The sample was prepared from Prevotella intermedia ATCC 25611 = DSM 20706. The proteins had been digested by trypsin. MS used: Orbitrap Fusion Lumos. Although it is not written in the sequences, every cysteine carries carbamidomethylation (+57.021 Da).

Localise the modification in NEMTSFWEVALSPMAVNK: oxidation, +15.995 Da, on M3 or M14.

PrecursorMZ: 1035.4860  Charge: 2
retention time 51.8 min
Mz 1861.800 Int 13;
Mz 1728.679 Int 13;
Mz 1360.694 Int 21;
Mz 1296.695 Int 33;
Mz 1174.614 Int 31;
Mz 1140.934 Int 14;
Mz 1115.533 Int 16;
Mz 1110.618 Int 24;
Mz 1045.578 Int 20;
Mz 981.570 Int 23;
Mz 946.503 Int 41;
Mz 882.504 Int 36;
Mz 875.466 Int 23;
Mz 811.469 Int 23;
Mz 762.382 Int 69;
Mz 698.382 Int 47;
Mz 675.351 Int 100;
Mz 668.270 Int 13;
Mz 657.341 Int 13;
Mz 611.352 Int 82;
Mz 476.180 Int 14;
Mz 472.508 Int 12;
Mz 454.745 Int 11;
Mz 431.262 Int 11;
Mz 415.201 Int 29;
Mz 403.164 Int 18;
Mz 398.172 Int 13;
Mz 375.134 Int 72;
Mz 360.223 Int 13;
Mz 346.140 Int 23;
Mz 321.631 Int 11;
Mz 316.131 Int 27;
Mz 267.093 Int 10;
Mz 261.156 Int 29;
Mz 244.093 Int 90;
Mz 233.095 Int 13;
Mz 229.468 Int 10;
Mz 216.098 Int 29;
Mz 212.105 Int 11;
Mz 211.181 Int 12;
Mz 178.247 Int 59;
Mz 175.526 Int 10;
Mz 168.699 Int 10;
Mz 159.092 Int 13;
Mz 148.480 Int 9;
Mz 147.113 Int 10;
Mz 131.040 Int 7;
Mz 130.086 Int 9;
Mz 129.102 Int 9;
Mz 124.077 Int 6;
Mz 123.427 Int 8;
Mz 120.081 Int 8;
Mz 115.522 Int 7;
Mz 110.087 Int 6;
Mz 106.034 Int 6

b(3) at 375.134, y(6) at 675.351 and y(7) at 762.382 can be matched with the modification on M14, but not with it on M3. Site: M14. Peptide: NEMTSFWEVALSPM(ox)AVNK.

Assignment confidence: confident
Annotated peaks: 120.081 [immonium F] | 129.102 [y(1)-H2O] | 130.086 [y(1)-NH3] | 147.113 [y(1)] | 159.092 [immonium W] | 216.098 [a(2)] | 233.095 [int MT] | 244.093 [b(2)] | 261.156 [y(2)] | 316.131 [int WE] | 360.223 [y(3)] | 375.134 [b(3)] | 403.164 [int SPM(ox)A] | 415.201 [int WEV] | 431.262 [y(4)] | 476.180 [b(4)] | 611.352 [y(6)-CH4SO] | 675.351 [y(6)] | 698.382 [y(7)-CH4SO] | 762.382 [y(7)] | 811.469 [y(8)-CH4SO] | 875.466 [y(8)] | 882.504 [y(9)-CH4SO] | 946.503 [y(9)] | 981.570 [y(10)-CH4SO] | 1045.578 [y(10)] | 1110.618 [y(11)-CH4SO] | 1174.614 [y(11)] | 1296.695 [y(12)-CH4SO] | 1360.694 [y(12)]